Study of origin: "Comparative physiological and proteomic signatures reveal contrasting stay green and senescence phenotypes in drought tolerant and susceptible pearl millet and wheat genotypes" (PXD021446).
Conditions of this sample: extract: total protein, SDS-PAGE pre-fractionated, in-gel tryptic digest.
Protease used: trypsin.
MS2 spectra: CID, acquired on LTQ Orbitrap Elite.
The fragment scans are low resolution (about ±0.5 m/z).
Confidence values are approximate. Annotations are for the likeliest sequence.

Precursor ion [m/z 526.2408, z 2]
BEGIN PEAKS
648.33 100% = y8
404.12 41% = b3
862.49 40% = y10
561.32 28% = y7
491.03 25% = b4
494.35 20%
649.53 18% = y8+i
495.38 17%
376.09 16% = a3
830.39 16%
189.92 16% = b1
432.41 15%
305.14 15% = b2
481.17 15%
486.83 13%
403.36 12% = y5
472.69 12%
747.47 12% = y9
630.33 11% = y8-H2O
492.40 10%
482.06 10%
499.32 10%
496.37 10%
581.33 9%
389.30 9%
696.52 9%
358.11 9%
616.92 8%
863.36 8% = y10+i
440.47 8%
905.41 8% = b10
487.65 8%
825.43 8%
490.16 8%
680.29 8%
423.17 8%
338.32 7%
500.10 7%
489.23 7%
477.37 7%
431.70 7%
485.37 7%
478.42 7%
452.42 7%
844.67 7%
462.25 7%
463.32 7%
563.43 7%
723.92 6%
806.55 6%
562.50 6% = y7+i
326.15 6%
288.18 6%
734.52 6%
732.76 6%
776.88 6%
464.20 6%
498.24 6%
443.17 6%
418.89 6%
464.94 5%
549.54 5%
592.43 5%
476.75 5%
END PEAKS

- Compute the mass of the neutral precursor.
  With 1.00728 as the proton mass, (m/z − 1.00728) × 2 = 1050.467 Da.

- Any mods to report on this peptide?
  Yes, this peptide has acetylation on the N-terminus and oxidation on M1.

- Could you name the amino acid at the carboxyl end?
  It is lysine (K).

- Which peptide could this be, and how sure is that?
  * (ac)-M(ox)DVSGTGAGAK - very strong, 99%

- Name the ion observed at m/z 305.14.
  m/z 305.14 = b2; the first 2 residues (MD), charge 1+.

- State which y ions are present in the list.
  y5, y7, y8, y9 and y10.